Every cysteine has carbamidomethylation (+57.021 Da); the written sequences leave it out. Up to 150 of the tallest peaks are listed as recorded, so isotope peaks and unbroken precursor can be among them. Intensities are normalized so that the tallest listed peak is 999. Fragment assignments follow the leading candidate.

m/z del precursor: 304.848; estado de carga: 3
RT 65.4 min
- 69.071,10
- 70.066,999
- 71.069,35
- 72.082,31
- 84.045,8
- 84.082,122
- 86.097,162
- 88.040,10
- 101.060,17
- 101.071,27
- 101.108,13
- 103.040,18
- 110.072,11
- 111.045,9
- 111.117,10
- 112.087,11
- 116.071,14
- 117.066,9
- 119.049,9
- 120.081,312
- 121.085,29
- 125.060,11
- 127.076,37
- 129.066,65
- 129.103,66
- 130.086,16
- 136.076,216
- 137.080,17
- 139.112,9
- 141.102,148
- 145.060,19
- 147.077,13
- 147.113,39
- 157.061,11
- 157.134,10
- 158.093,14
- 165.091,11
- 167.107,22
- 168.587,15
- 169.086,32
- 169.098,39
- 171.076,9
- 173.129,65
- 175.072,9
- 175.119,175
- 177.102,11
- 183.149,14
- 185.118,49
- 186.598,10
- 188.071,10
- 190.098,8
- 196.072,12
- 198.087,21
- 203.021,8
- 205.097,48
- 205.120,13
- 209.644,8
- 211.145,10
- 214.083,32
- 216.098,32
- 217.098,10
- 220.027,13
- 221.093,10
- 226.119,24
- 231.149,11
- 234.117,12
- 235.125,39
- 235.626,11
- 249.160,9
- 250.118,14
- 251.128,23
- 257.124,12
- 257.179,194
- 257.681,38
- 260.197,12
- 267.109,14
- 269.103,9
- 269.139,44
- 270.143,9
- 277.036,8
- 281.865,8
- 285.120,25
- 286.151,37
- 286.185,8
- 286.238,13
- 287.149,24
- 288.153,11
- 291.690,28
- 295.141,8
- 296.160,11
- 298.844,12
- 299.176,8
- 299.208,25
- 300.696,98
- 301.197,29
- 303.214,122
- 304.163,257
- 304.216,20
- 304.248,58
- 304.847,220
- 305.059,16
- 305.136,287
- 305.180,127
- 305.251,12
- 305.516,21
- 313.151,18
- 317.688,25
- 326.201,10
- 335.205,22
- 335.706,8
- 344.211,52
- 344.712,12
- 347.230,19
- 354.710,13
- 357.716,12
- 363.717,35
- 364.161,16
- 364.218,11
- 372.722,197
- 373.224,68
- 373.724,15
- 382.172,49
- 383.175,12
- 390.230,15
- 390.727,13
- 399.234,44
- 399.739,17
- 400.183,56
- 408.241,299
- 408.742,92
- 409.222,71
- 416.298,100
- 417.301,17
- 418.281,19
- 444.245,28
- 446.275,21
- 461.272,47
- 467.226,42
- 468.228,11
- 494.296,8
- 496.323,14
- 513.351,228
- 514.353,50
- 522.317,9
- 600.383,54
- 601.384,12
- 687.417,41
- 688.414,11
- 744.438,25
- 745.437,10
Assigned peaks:
70.066  imm. P
408.241  y8++
513.351  y4
304.847  parent+++
372.722  y7++
257.179  y4++
175.119  y1
86.097  imm. L/I
141.102  a2
305.180  parent+++ M+1
84.082  imm. K-NH3
303.214  y2
416.298  y3
300.696  y5++
408.742  y8++ M+1
373.224  y7++ M+1
129.066  internal AG
400.183  b5
600.383  y5
344.211  y6++
514.353  y4 M+1
382.172  b5-H2O
399.234  y8-H2O++
687.417  y6
169.098  b2
257.681  y4++ M+1
71.069  imm. P M+1
363.717  y7-H2O++
216.098  internal AGS
301.197  y5++ M+1
291.690  y5-H2O++
101.071  internal AG-CO
744.438  y7
226.119  b3
335.205  y6-H2O++
305.516  parent+++ M+2
198.087  internal AGS-H2O
304.216  y2 M+1
145.060  internal GS
313.151  b4
417.301  y3 M+1
399.739  y8-H2O++ M+1
373.724  y7++ M+2
158.093  y1-NH3
496.323  y4-NH3
183.149  internal PL-CO
101.108  imm. K
147.077  internal SS-CO
383.175  b5-H2O M+1
601.384  y5 M+1
344.712  y6++ M+1
298.844  parent-H2O+++
112.087  imm. R-NH3
688.414  y6 M+1
157.061  internal SS-H2O
364.218  y7-H2O++ M+1
745.437  y7 M+1
211.145  internal PL
175.072  internal SS
117.066  internal GS-CO
286.185  y2-NH3
295.141  b4-H2O
299.176  parent-H2O+++ M+1
335.706  y6-H2O++ M+1
First choice: PAGSSPLKR
Est. probability: 99%
Close rivals: -
Calculated mass: 911.5189 Da | Bonds covered: 8 of 8 | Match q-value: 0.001 | Protein: H/ACA ribonucleoprotein complex subunit CBF5 (CBF5, P33322) | Residues: 43-51 | Organism: Saccharomyces cerevisiae | Neutral mass: 911.522 Da | Specificity: one end was not made by the enzyme | Order taken from the database: none

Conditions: Sample source (organism): Saccharomyces cerevisiae. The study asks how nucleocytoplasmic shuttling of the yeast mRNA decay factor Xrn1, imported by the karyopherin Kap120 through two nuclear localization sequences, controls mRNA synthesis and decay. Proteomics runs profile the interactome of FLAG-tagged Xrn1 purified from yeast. Recorded for this sample: treatment: anti-FLAG pull-down (bait Xrn1-FLAG); extract: SDS-PAGE in-gel tryptic digest. Digestion protease: trypsin. Setup: Q Exactive, HCD.